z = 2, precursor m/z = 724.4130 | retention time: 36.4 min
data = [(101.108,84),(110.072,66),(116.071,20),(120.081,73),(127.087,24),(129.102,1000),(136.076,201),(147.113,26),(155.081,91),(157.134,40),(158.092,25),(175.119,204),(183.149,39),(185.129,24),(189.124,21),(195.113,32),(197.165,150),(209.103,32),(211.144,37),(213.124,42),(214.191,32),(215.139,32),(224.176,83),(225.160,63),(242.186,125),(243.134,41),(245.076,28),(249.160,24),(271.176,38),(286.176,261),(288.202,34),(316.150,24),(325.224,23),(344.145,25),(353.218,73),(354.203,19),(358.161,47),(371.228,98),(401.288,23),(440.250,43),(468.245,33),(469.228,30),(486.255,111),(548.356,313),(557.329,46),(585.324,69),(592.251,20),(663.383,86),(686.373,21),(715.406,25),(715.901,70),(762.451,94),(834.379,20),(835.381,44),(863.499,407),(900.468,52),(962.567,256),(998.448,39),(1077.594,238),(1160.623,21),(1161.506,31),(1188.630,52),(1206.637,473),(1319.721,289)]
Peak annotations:
* 1206.637 = y10
* 863.499 = y7
* 548.356 = y4
* 1319.721 = y11
* 962.567 = y8
* 1077.594 = y9
* 175.119 = y1
* 242.186 = b2
* 486.255 = b4
* 371.228 = b3
* 762.451 = y6
* 663.383 = y5
* 101.108 = a1
* 224.176 = b2-H2O
* 120.081 = immonium F
* 353.218 = b3-H2O
* 715.901 = p-NH3^2
* 585.324 = b5
* 225.160 = b2-NH3
* 900.468 = b8
* 1188.630 = y10-H2O
* 358.161 = int LED
* 557.329 = a5
* 243.134 = int LE
* 271.176 = y2-NH3
* 288.202 = y2
* 468.245 = b4-H2O
* 214.191 = a2
* 215.139 = int LE-CO
* 469.228 = b4-NH3
* 245.076 = int ED
* 158.092 = y1-NH3
* 344.145 = int EDV
* 715.406 = p-H2O^2
* 316.150 = int DVT
* 401.288 = y3
* 686.373 = b6
* 1160.623 = b10
* 354.203 = b3-NH3
ID: KLEDVTVDFLIR (secure, 99%)
Formula: C66H110N16O20
Calculated mass: 1446.8082 Da
Intensity explained: 62%
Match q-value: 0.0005
Protein's organism: Acetivibrio thermocellus

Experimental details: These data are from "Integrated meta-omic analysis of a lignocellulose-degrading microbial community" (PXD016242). Experimental condition: organism: SEM1b microbial consortium (Ruminiclostridium thermocellum, Coprothermobacter proteolyticus, Methanothermobacter thermautotrophicus and others); material: cells from culture; medium: spruce cellulose medium; time: 13 h. The proteins had been digested by trypsin. The spectra come from Q Exactive, and fragmentation was by HCD.